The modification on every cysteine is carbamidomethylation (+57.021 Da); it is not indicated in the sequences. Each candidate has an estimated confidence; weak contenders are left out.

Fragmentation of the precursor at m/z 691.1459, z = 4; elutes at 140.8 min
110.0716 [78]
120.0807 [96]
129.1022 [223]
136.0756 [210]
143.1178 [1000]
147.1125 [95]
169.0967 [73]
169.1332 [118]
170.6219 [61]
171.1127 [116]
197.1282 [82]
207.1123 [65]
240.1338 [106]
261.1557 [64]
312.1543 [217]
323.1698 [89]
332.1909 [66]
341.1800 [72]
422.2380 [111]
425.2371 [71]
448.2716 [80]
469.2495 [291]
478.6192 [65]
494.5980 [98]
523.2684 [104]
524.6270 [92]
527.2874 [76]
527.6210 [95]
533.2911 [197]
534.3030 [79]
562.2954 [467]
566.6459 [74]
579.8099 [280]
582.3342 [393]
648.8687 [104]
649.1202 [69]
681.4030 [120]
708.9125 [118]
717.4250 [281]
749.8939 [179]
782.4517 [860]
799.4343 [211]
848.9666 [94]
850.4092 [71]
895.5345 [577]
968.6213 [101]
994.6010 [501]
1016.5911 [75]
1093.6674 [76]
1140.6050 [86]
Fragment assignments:
y1 +K	147.11
y3 +GG	261.16
y4 +A	332.19
y5 +H	469.25
y6 +L	582.33
y7 +V	681.40
y8 +T	782.45
y9 +L	895.53
y9(2+)	448.27
y10 +V	994.60
y11 +V	1093.67
y15(2+)	717.43
y15(3+)	478.62
b2 +GI	171.11
y1-18	129.10
y15-17(2+)	708.91
a2	143.12
int. PA	169.10
int. PV-28	169.13
int. PV	197.13
int. PAA	240.13
int. PVD	312.15
int. PAAT	341.18
int. IPVD	425.24
int. PVDIH	562.30
immonium H	110.07
Peptide call: GIPVDIHPEEKIPAATVVLTVLHAGGK (90%)
Elemental formula: C126H209N33O36
Precursor mass error: +0.3 ppm
Matched intensity: 70%
Backbone bonds with an ion: 12 of 26
From protein: DNA gyrase subunit B (gyrB, B9L737)
Residues whose order the peaks leave open: G1-I2, P3-I12, P13-T16

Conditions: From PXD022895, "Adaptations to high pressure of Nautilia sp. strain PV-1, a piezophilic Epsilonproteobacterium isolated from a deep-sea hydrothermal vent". The specimen is from Nautilia sp. PV-1. The study examines how hydrostatic pressure affects protein expression in a piezophilic, thermophilic, chemolithoautotrophic deep-sea vent bacterium. Cells were grown in a high-pressure continuous culture at high pressure (20 MPa) and low pressure, and in low-pressure batch culture, and compared by label-free spectral-counting proteomics with two biological and two technical replicates. Recorded for this sample: strain: PV-1; material: cells; genome: NZ_CP026530. The digest was prepared with trypsin. For these measurements the instrument was Q Exactive HF.